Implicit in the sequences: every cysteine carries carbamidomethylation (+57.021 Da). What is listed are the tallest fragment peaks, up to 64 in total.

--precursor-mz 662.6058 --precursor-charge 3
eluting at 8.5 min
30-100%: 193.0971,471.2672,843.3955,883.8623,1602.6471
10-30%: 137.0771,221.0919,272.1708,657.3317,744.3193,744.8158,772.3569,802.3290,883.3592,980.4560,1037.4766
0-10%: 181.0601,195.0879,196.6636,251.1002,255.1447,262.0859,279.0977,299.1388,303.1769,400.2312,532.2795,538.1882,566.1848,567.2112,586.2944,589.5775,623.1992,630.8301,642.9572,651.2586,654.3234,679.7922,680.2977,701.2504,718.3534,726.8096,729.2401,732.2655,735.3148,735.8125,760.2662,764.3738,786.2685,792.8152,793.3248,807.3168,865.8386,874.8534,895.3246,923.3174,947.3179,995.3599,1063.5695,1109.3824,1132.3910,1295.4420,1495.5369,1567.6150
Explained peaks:
m/z 272.1708: y2
m/z 400.2312: y3
m/z 471.2672: y4
m/z 586.2944: y5
m/z 657.3317: y6
m/z 772.3569: y7
m/z 843.3955: y8
m/z 980.4560: y9
m/z 1037.4766: y10
m/z 679.7922: y13^2
m/z 744.3193: y14^2
m/z 1602.6471: y15
m/z 883.3592: y16^2
m/z 221.0919: b2
m/z 255.1447: y2-17
m/z 735.3148: y14-18^2
m/z 792.8152: y15-18^2
m/z 793.3248: y15-17^2
m/z 874.8534: y16-17^2
m/z 193.0971: a2
m/z 195.0879: int(HG)
m/z 251.1002: int(YD-28)
m/z 279.0977: int(YD)
Assignment: GYYDED[Dehydrated]SHGHADADAQPR (prob. 0.70); alternatively GYYDEDS[Dehydrated]HGHADADAQPR (prob. 0.15); alternatively something unlisted (prob. 0.15)
Source protein: Translation elongation factor IF5A C-terminal domain-containing protein (SMACR_01601, A0A8S8ZZ67)
Position in protein: 2-19
Organism: Sordaria macrospora
Precursor neutral mass: 1984.796 Da

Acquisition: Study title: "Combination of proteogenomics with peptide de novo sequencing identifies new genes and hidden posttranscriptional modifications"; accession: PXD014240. organism=Sordaria macrospora. Conditions of this sample: strain: R19027 (wild type); genotype: wild type; genome: PRJNA391581; material: mycelium; time: 7 days; medium: BMM liquid medium; method: trypsin digestion, pH 8. The digestion used trypsin.